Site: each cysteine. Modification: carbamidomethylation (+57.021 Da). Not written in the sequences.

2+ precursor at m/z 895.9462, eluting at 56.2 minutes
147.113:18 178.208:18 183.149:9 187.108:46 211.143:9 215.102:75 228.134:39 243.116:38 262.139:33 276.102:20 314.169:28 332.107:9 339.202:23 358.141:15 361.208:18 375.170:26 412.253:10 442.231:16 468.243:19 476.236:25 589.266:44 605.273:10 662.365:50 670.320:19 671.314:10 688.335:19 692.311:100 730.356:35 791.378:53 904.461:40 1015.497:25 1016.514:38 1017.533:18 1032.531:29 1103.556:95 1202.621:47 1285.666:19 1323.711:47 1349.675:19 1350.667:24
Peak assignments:
ion	m/z
y1+	147.113
y2+	262.139
y3+	361.208
y4+	476.236
y5+	605.273
y6+	692.311
y7+	791.378
y8+	904.461
y9+	1032.531
y10+	1103.556
y11+	1202.621
y12+	1349.675
b2+	215.102
b3+	314.169
b4+	442.231
b5+	589.266
b6+	688.335
y9-NH3+	1015.497
y12-CH4SO+	1285.666
y13-H2O++	730.356
b6-H2O+	670.320
b6-NH3+	671.314
a2+	187.108
internal-VQ	228.134
internal-QM[Oxidation]	276.102
internal-SED	332.107
internal-VQM[Oxidation]	375.170
internal-VAQL	412.253
y12+ iso1	1350.667
Peptide call: DVVQM[Oxidation]VAQLVSEDVDK
Reliability: 99%
Mods: oxidation on M5
Intensity explained: 77%
Bonds covered: 14 of 15
Stretches of unproven order: D1-V2

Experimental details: Sample details: run type: standard; material: synthetic tryptic peptide pool. Run on Orbitrap Fusion ETD, fragmented with HCD. No biological sample was used; the peptides were synthesised.